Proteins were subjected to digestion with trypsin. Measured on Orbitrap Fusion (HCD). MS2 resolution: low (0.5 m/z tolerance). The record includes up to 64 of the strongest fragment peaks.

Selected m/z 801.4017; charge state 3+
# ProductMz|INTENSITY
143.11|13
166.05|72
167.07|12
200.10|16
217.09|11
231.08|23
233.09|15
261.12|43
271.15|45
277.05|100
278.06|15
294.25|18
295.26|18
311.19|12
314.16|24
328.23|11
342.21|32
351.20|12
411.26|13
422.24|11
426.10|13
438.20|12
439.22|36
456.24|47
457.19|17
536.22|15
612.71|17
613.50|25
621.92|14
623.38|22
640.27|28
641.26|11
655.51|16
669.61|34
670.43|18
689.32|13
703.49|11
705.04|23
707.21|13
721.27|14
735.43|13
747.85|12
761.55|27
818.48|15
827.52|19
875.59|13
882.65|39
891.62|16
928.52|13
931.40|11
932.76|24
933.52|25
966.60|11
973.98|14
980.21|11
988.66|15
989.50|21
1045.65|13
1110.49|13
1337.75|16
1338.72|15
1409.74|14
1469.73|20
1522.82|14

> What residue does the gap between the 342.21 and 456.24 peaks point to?
The separation is 114.03, consistent with asparagine (N) at residue mass 114.04.

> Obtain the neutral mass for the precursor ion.
2401.183 Da, the result of (m/z minus 1.00728) times 3.

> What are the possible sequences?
{"AAQANPSPPVGPALGQHGVNIMEF": "99%"}

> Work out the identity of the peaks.
277.05 y2-18 or b6^2, 166.05 y1, 456.24 b5, 271.15 b3, 439.22 b5-17, 342.21 b4, 640.27 b7, 933.52 b10, 314.16 a4, 932.76 b20^2, 989.50 b21^2, 1469.73 y14, 457.19 b5 M+1, 536.22 b6-17, 973.98 y19^2, 875.59 b19^2, 928.52 y8-18, 426.10 y3, 707.21 y13^2, 735.43 y14^2, 1045.65 b22-18^2, 143.11 b2, 438.20 b5-18, 980.21 b21-18^2, 641.26 b7 M+1

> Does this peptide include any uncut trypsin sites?
None were missed.

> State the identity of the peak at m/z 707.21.
The identity of the m/z 707.21 peak is y13^2: the last 13 residues (PALGQHGVNIMEF), charge 2+.